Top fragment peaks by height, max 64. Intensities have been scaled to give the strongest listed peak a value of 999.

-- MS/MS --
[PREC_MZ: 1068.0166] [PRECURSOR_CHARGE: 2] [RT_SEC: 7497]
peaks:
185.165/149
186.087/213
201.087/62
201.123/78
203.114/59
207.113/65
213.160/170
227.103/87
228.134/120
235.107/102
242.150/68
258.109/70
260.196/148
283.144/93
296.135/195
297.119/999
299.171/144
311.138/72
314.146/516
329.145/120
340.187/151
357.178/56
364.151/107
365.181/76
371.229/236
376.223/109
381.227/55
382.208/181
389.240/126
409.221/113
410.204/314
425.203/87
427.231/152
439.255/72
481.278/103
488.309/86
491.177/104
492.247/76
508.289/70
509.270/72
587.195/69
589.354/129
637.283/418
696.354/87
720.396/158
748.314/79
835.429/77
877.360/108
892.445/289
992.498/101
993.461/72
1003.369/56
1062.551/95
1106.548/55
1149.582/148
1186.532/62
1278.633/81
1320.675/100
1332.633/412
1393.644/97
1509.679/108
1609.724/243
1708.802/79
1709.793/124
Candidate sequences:
1. QGQLVTDDESGIGDMTVELK | 99%
Modified residues: none
Formula: C88H147N23O36S
Calculated mass: 2134.0100 Da
Mass error: +4.1 ppm
Share of listed intensity explained: 57%
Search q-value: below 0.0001
Neutral mass: 2134.019 Da
Order not fixed by the main ion series: Q1-G2, T6-D7, G11-I12, L19-K20
Annotated peaks:
b2	186.087
int(VT)	201.123
int(GIG)	228.134
int(QL)	242.150
y2	260.196
b3-H2O	296.135
b3-NH3	297.119
int(GQL)	299.171
b3	314.146
y3-H2O	371.229
y3	389.240
b4-H2O	409.221
b4-NH3	410.204
b4	427.231
y4	488.309
b5-H2O	508.289
b5-NH3	509.270
y5	589.354
y6	720.396
y7	835.429
y8	892.445
y10	1062.551
y11	1149.582
y12	1278.633
y13	1393.644
y15	1609.724
y16	1708.802
y16 isotope	1709.793
Further peaks fit a co-eluting peptide: VLYAEQVPEIVQEPDYDK [z=2] - b2 213.160, b3 376.223, y3 425.203, y5 637.283, y11 1332.633

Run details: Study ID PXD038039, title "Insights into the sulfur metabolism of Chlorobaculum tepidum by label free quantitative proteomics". The sample was obtained from Chlorobaculum tepidum TLS. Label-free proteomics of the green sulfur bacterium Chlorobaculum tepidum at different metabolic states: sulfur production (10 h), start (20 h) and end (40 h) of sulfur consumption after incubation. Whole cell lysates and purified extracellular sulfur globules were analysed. Sample details: material: whole cell lysate; time: 20 hours post incubation. Peptides were generated by digestion with trypsin. The experiment used HCD for fragmentation.